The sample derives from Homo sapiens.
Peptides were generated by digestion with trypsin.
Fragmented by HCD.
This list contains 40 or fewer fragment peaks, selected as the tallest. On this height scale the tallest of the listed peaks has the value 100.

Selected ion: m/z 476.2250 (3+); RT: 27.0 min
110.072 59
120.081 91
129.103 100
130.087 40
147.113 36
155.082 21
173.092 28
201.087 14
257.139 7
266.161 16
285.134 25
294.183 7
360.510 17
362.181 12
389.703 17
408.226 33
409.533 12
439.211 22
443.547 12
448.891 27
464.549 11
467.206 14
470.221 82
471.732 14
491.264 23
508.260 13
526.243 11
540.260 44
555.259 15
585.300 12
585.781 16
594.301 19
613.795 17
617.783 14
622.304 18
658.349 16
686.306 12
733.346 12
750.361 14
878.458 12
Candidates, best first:
1. EAFHKQMM[+15.9949]GGFK (95%)
2. EAFHKQM[+15.9949]MGGFK (5%)
Elemental formula: C63H95N17O17S2
Calculated mass: 1425.6533 Da
Mass error: -0.1 ppm
Intensity explained: 79%
Bonds covered: 8 of 11
Protein: Protein kinase C and casein kinase substrate in neurons protein 2 (PACSIN2, Q9UNF0)
Residues: 118-129
Protein's organism: Homo sapiens
Assignments, taking the likeliest candidate: 110.072 = immonium H, 120.081 = immonium F, 129.103 = y(1)-H2O, 130.087 = y(1)-NH3, 147.113 = y(1), 173.092 = a(2), 201.087 = b(2), 257.139 = FH-CO internal, 266.161 = HK internal, 285.134 = FH internal, 294.183 = y(2), 360.510 = y(9)+++, 362.181 = b(6)-H2O++, 408.226 = y(4), 409.533 = y(10)+++, 467.206 = b(4)-H2O, 470.221 = prec-H2O+++, 471.732 = y(8)++, 491.264 = y(5)-CH4SO, 508.260 = y(9)-CH4SO++, 540.260 = y(9)++, 555.259 = y(5), 613.795 = y(10)++, 622.304 = y(6)-CH4SO, 686.306 = y(6), 750.361 = y(7)-CH4SO, 878.458 = y(8)-CH4SO